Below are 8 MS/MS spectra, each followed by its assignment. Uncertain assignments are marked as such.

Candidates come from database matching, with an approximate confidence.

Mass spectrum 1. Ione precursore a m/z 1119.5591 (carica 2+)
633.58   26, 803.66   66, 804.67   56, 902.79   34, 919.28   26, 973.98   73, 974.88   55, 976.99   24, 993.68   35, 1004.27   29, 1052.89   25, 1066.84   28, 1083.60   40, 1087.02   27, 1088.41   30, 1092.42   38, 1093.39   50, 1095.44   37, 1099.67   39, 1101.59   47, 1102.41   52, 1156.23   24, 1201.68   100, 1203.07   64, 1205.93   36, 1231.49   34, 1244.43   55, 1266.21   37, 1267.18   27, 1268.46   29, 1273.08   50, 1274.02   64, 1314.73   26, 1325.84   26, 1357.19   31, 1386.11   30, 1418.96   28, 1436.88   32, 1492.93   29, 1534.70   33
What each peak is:
- 633.58: y6
- 803.66: y8
- 902.79: y9
- 973.98: y10
- 1087.02: y11
- 1201.68: y12
- 1273.08: y13
- 1386.11: y14
- 1492.93: b15
- 974.88: y10 iso1
Sequence: SGETEDSFIADLAVGLSTGQIK, probability 90%
Mods: none
Formula: C96H156N24O37
Precursor mass error: -1.2 ppm
Explained intensity: 31%
Backbone bonds with an ion: 9 of 21
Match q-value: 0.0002
Observed mass: 2237.104 Da

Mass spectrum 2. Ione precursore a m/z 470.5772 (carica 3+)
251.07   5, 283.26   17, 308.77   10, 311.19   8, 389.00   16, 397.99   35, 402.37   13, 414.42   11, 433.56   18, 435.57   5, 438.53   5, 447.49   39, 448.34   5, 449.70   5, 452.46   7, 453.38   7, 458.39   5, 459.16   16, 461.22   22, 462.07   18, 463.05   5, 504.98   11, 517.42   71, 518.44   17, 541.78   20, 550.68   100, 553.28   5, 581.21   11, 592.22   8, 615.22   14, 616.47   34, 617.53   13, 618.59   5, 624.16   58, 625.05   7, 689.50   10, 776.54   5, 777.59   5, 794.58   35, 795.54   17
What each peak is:
- 402.37: y3
- 517.42: y4
- 616.47: y5
- 308.77: y5²⁺
- 550.68: y9²⁺
- 624.16: y10²⁺
- 311.19: b2
- 794.58: b6
- 397.99: b6²⁺
- 447.49: b7²⁺
- 504.98: b8²⁺
- 776.54: b6-H2O
- 389.00: b6-H2O²⁺
- 438.53: b7-H2O²⁺
- 518.44: y4 iso1
- 617.53: y5 iso1
- 795.54: b6 iso1
Sequence: YFRPTEVDNLR, probability 99%
Mods: none
Formula: C63H96N18O19
Precursor mass error: -0.1 ppm
Explained intensity: 68%
Backbone bonds with an ion: 5 of 10
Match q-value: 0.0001
Observed mass: 1408.710 Da

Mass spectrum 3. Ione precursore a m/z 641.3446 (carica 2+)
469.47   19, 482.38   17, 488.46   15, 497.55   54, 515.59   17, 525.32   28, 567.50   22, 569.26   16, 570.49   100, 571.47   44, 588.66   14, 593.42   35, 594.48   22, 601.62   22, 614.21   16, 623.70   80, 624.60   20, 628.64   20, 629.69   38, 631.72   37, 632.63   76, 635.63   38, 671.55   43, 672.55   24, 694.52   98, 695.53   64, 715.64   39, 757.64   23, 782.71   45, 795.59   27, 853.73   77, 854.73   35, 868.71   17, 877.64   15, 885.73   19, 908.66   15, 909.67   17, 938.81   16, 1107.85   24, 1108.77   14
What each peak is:
- 488.46: y4
- 635.63: y5
- 782.71: y6
- 853.73: y7
- 1107.85: b10
- 482.38: b5-H2O
- 877.64: b8-H2O
- 632.63: p-H2O²⁺
- 854.73: y7 iso1
- 1108.77: b10 iso1
Sequence: EDAIAFFTVIR, probability 99%
Mods: none
Formula: C60H92N14O17
Precursor mass error: -1.4 ppm
Explained intensity: 26%
Backbone bonds with an ion: 5 of 10
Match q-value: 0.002
Observed mass: 1280.675 Da

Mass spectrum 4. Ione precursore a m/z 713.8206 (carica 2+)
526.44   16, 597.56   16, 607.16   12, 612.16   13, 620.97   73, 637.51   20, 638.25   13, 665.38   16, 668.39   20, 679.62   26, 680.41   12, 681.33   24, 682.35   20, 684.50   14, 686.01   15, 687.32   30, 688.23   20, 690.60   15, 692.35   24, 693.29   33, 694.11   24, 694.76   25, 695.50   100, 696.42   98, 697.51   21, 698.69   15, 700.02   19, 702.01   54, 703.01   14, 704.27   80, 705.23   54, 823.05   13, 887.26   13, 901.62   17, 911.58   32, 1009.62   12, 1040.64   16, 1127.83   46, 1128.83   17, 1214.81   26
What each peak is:
- 526.44: y4
- 597.56: y5
- 668.39: y6
- 911.58: y8
- 1040.64: y9
- 1127.83: y10
- 620.97: y11²⁺
- 901.62: b9
- 1128.83: y10 iso1
Sequence: GELSEENAASYEK, probability 99%
Mods: none
Formula: C59H91N15O26
Precursor mass error: +0.5 ppm
Explained intensity: 22%
Backbone bonds with an ion: 7 of 12
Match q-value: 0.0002
Observed mass: 1425.627 Da

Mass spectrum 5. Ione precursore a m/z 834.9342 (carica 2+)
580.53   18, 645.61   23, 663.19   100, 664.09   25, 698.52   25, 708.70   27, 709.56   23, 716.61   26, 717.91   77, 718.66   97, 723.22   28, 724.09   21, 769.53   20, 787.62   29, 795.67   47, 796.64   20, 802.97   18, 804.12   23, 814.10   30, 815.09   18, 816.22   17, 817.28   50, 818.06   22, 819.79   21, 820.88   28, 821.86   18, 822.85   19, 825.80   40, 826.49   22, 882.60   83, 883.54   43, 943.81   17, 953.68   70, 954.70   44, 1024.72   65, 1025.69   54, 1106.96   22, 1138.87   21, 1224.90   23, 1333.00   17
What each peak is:
- 580.53: y4
- 708.70: y5
- 795.67: y6
- 882.60: y7
- 953.68: y8
- 1024.72: y9
- 1224.90: y11
- 645.61: b6
- 716.61: b7
- 787.62: b8
- 698.52: b7-H2O
- 769.53: b8-H2O
- 825.80: p-H2O²⁺
- 796.64: y6 iso1
- 883.54: y7 iso1
- 954.70: y8 iso1
Sequence: FSPLSLAASSQELYR, probability 99%
Mods: none
Formula: C75H117N19O24
Precursor mass error: +1.2 ppm
Explained intensity: 43%
Backbone bonds with an ion: 7 of 14
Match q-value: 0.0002
Observed mass: 1667.854 Da

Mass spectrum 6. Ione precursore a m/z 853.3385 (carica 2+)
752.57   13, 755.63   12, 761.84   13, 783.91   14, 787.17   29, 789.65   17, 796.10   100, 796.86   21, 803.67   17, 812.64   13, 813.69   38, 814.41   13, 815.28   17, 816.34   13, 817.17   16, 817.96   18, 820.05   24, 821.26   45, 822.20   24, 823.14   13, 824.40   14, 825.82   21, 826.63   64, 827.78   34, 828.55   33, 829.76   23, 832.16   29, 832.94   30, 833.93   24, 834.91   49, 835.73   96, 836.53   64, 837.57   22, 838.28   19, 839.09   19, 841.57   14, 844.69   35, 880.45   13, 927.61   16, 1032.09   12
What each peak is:
- 880.45: b8
- 844.69: p-H2O²⁺
Sequence: M[Oxidation]SEEQSATPDEYM[Oxidation]R, probability 60%
Observed mass: 1704.662 Da

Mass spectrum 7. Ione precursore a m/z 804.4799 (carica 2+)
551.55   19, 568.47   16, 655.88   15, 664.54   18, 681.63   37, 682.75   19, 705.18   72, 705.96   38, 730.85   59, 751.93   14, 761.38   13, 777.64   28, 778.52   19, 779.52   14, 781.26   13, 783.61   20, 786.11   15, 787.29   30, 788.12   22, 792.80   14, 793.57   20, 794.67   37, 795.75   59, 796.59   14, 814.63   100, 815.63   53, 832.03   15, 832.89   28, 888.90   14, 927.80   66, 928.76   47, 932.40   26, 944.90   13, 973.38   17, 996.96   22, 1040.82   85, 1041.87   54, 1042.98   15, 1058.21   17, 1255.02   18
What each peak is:
- 814.63: y8
- 927.80: y9
- 1040.82: y10
- 568.47: b6
- 681.63: b7
- 794.67: b8
- 551.55: b6-NH3
- 664.54: b7-NH3
- 777.64: b8-NH3
- 795.75: p-H2O²⁺
- 682.75: b7 iso1
- 815.63: y8 iso1
- 928.76: y9 iso1
- 1041.87: y10 iso1
Sequence: IGAINVILPTADLAAR, probability 60%
Observed mass: 1606.945 Da

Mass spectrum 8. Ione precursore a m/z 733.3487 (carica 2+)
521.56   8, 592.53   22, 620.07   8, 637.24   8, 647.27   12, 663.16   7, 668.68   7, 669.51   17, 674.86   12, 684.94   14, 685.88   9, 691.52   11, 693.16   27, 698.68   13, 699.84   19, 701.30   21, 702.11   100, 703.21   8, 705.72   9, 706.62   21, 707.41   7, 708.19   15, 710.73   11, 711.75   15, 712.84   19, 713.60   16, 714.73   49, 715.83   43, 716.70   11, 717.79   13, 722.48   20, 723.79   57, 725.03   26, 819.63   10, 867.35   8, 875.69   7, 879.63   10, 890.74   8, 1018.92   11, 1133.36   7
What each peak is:
- 521.56: y5
- 592.53: y6
- 691.52: y7
- 819.63: y8
- 890.74: y9
- 1018.92: y10
Sequence: TAQM[Oxidation]QAQVAGM[Oxidation]AAR, probability 90%
Mods: oxidation on M4 and oxidation on M11
Formula: C57H100N20O21S2
Precursor mass error: +1.0 ppm
Explained intensity: 10%
Backbone bonds with an ion: 6 of 13
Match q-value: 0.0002
Observed mass: 1464.683 Da

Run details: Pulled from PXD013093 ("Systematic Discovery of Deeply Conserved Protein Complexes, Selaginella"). In terms of species, the sample is from Selaginella moellendorffii. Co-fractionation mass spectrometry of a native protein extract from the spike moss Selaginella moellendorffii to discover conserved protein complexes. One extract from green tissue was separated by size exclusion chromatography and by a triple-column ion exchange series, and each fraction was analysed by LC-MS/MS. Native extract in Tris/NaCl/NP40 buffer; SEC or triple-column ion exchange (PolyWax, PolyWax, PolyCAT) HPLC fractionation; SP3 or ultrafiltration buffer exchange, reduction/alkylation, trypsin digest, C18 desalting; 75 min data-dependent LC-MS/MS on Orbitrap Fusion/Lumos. The digestion used trypsin. The mass spectrometer was Orbitrap Fusion Lumos. Expect fragment mass errors of up to 0.5 m/z.